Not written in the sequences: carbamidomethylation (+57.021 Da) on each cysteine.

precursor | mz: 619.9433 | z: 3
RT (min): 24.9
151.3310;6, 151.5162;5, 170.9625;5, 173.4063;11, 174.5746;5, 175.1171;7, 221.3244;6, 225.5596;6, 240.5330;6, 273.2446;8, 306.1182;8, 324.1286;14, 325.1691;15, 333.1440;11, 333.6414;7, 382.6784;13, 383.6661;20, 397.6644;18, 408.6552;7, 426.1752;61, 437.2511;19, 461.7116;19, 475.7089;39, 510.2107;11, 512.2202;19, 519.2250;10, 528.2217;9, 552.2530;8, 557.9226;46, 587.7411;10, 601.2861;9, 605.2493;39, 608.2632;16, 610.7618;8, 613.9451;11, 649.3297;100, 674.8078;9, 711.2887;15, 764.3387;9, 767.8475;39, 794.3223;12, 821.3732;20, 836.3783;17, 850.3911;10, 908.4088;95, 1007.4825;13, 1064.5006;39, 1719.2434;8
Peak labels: 175.1171 [y1 +R] | 437.2511 [y3 +YV] | 649.3297 [y5 +PD] | 325.1691 [y5^2+] | 382.6784 [y6^2+ +D] | 821.3732 [y7 +G] | 908.4088 [y8 +S] | 1007.4825 [y9 +V] | 1064.5006 [y10 +G] | 601.2861 [y11^2+ +H] | 767.8475 [y14^2+ +GEF] | 836.3783 [y15^2+ +H] | 557.9226 [y15^3+] | 324.1286 [b3 +GEH] | 794.3223 [b7] | 397.6644 [b7^2+] | 426.1752 [b8^2+ +G] | 475.7089 [b9^2+ +V] | 519.2250 [b10^2+ +S] | 605.2493 [b12^2+ +GD] | 711.2887 [b14^2+ +PD] | 306.1182 [b3-H2O] | 613.9451 [precursor-H2O^3+]
Possible sequences:
#1 GEHGEFHGVSGDPDYVR	very strong
Modified residues: none
Calculated monoisotopic mass: 1856.8078 Da
Precursor mass error: +0.2 ppm
Explained intensity: 73%
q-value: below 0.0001
Taxon: Ferrimicrobium acidiphilum

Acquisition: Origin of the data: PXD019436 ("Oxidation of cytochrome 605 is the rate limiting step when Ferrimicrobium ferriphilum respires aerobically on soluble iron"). The sample was sourced from Ferrimicrobium acidiphilum DSM 19497. Sample conditions: strain: DSM 19497; material: cells. The sample was digested using trypsin. Fragmentation: HCD; instrument: Orbitrap Fusion.